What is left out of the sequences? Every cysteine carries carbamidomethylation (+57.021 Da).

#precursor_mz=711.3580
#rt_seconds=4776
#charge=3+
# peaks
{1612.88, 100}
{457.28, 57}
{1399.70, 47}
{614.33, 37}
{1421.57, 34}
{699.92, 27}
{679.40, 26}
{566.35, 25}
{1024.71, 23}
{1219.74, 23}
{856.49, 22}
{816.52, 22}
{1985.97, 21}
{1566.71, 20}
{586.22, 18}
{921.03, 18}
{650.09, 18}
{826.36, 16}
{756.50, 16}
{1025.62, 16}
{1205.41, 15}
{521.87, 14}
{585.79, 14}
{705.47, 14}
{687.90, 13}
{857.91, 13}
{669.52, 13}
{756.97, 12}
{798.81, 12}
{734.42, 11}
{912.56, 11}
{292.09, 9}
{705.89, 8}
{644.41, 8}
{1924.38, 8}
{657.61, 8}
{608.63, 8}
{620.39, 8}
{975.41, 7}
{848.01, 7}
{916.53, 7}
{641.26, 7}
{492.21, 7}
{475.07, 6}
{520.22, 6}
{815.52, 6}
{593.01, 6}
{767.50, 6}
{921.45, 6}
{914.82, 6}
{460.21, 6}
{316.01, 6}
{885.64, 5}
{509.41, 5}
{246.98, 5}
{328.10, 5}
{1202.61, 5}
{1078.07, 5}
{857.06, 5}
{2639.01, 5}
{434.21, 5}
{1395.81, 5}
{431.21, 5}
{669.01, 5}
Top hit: AGYEVTIVEKEPHIGGYAAK, secure
Mods: none; Explained intensity: 59%; Bonds covered: 15 of 19; From protein: Quinone interacting membrane bound oxidoreductase, subunit B (qmoB, A0A975BTP3); Position in protein: 169-188; Species: Desulfonema magnum
Assigned peaks:
y(5): 509.41
y(6): 566.35
y(7): 679.40
y(8): 816.52
y(9)++: 457.28
y(10)++: 521.87
y(11)++: 586.22
y(13)++: 699.92
y(14)++: 756.50
y(15): 1612.88
y(16)++: 856.49
y(17)++: 921.03
y(17)+++: 614.33
y(18)+++: 669.01
y(19)+++: 687.90
b(3): 292.09
b(5): 520.22
b(7): 734.42
b(11): 1219.74
b(14): 1566.71
b(19): 1985.97
y(12)-H2O++: 641.26
b(8)-H2O: 815.52
b(11)-NH3: 1202.61
b(12)-H2O++ or y(12)++: 650.09
precursor-H2O+++: 705.47

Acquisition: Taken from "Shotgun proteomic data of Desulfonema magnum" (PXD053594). The sample analysed here came from Desulfonema magnum str. Montpellier. Sample details: material: cells; medium: succinate; extract: whole-cell lysate, in-solution tryptic digest (shotgun). The proteins were cleaved with trypsin. Tandem mass spectra were obtained on Bruker Daltonics amaZon series. Fragments were measured at unit resolution, so match them within 0.5 m/z.